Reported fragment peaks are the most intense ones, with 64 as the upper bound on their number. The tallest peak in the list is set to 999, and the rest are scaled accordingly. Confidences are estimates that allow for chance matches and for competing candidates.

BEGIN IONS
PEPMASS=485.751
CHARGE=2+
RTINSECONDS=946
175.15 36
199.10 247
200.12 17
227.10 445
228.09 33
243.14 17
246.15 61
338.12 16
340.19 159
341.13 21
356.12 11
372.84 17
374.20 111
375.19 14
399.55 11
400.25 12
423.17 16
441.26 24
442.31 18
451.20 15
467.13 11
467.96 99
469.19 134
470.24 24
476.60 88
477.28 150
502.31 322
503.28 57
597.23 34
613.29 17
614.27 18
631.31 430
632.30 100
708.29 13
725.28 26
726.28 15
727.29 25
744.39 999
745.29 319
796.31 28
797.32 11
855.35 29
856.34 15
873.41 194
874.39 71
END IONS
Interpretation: PELEQQAR
Confidence: 99%
Mods: none
Calculated monoisotopic mass: 969.4880 Da
Specificity: one end was not made by the enzyme
Residues whose order the peaks leave open: none
What each peak is:
175.15	y1 +R
246.15	y2 +A
374.20	y3 +Q
502.31	y4 +Q
631.31	y5 +E
744.39	y6 +L
873.41	y7 +E
227.10	b2 +PE
340.19	b3 +L
469.19	b4 +E
597.23	b5 +Q
725.28	b6 +Q
796.31	b7 +A
727.29	y6-NH3
855.35	y7-H2O
199.10	a2
441.26	a4
476.60	precursor-H2O++
375.19	y3 isotope
470.24	b4 isotope
503.28	y4 isotope
632.30	y5 isotope
745.29	y6 isotope
797.32	b7 isotope
874.39	y7 isotope

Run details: Conditions of this sample: run type: standard; material: synthetic tryptic peptide pool. Recorded with CID fragmentation (instrument: Orbitrap Fusion ETD). Fragments were measured at unit resolution, so match them within 0.5 m/z. Sample: chemically synthesised peptides.